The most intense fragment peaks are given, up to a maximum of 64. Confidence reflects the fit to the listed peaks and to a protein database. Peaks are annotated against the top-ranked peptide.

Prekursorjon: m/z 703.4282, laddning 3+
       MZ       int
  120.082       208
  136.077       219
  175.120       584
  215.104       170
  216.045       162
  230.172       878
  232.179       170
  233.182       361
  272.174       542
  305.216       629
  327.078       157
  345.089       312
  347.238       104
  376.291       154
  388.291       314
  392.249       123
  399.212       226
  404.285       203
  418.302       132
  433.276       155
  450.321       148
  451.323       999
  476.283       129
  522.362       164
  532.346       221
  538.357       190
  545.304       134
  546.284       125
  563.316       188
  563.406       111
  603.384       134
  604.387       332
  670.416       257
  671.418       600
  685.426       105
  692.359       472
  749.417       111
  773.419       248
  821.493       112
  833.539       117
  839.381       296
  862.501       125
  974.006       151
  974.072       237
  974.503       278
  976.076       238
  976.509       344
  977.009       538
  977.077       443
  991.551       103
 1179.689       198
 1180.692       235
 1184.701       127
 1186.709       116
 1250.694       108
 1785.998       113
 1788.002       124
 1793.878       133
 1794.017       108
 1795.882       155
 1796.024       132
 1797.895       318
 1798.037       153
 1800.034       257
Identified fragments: 451.323 [y1], 522.362 [y2], 685.426 [y3], 392.249 [b1], 749.417 [b5], 862.501 [b6], 991.551 [b7], 136.077 [Y immonium], 305.216 [whole tag]
Top candidate: (tmtpro)-SQGTALEK(tmtpro)YAK(tmtpro) (prob. 0.99)
Molecular formula: C76[13C]21H161N17[15N]6O27 | Precursor mass error: +8.0 ppm | Share of listed intensity explained: 16% | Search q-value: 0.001 | Protein match: Malate dehydrogenase, cytoplasmic (Mdh1, P14152) | Precursor neutral mass: 2107.263 Da | Residues the ladder does not order: Q2-A5

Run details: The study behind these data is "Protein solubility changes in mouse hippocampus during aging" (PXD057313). Organism of origin: Mus musculus. Hippocampal tissue fractions run on short gels, in-gel trypsin digestion, TMT18-plex labelling, pooled, basic pH RP fractionation, nano C18 90 min gradient LC-MS/MS on Orbitrap Exploris 480, data-dependent HCD. Experimental condition: run type: fraction series; material: hippocampus; fraction: 7. enzyme=trypsin. Precursors were fragmented using HCD; instrument: Orbitrap Exploris 480.